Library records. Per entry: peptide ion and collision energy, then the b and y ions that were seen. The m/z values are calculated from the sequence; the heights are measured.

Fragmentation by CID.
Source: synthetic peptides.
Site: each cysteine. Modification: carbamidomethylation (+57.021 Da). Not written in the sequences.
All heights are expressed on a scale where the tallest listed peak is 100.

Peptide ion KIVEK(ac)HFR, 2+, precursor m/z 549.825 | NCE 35
857.463 (100%) (y6)
485.777 (46%) (y7++)
758.394 (39%) (y5)
970.547 (37%) (y7)
629.352 (34%) (y4)
470.297 (30%) (b4)
429.235 (29%) (y6++)
322.187 (25%) (y2)
459.246 (23%) (y3)
924.530 (15%) (b7)
777.462 (9%) (b6)
462.769 (8%) (b7++)
242.186 (7%) (b2)
640.403 (7%) (b5)
175.119 (6%) (y1)
341.255 (5%) (b3)
315.180 (4%) (y4++)
379.701 (3%) (y5++)
389.235 (3%) (b6++)

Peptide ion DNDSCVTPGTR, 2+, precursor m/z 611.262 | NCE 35
430.241 (100%) (y4)
531.289 (56%) (y5)
792.283 (41%) (b7)
691.235 (20%) (b6)
630.357 (18%) (y6)
790.388 (14%) (y7)
877.420 (10%) (y8)
592.167 (8%) (b5)
992.447 (7%) (y9)
432.136 (6%) (b4)
345.104 (4%) (b3)
230.077 (2%) (b2)
496.727 (2%) (y9++)
946.357 (2%) (b9)
1047.405 (2%) (b10)
276.167 (1%) (y2)
333.188 (1%) (y3)
553.748 (1%) (y10++)

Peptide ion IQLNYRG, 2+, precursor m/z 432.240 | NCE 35
622.331 (100%) (y5)
242.150 (43%) (b2)
509.247 (19%) (y4)
355.234 (9%) (b3)
375.698 (9%) (y6++)
395.204 (9%) (y3)
750.389 (5%) (y6)
232.140 (2%) (y2)
469.277 (2%) (b4)

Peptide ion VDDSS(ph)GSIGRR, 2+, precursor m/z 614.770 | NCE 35
507.722 (100%) (y9++)
450.208 (41%) (y8++)
501.326 (40%) (y4)
565.235 (33%) (y10++)
584.160 (28%) (b5)
388.242 (27%) (y3)
588.358 (9%) (y5)
1054.420 (8%) (b10)
812.377 (7%) (y7)
330.130 (4%) (b3)
331.220 (4%) (y2)
728.213 (4%) (b7)
175.119 (3%) (y1)
406.692 (3%) (y7++)
417.162 (3%) (b4)
899.409 (3%) (y8)
1014.436 (3%) (y9)
215.103 (2%) (b2)
527.714 (2%) (b10++)
294.682 (1%) (y5++)
841.298 (1%) (b8)

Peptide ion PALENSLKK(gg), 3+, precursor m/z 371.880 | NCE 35
473.272 (100%) (y7++)
352.208 (70%) (y5++)
389.251 (61%) (y2)
508.790 (51%) (y8++)
502.335 (39%) (y3)
169.097 (33%) (b2)
411.224 (32%) (b4)
261.156 (31%) (y1)
612.299 (31%) (b6)
525.267 (22%) (b5)
251.671 (16%) (y3++)
416.730 (16%) (y6++)
703.410 (16%) (y5)
589.367 (13%) (y4)
282.181 (11%) (b3)
853.478 (11%) (b8)
295.187 (10%) (y4++)
832.452 (6%) (y6)
725.383 (5%) (b7)
427.243 (2%) (b8++)
131.081 (1%) (y1++)
195.129 (1%) (y2++)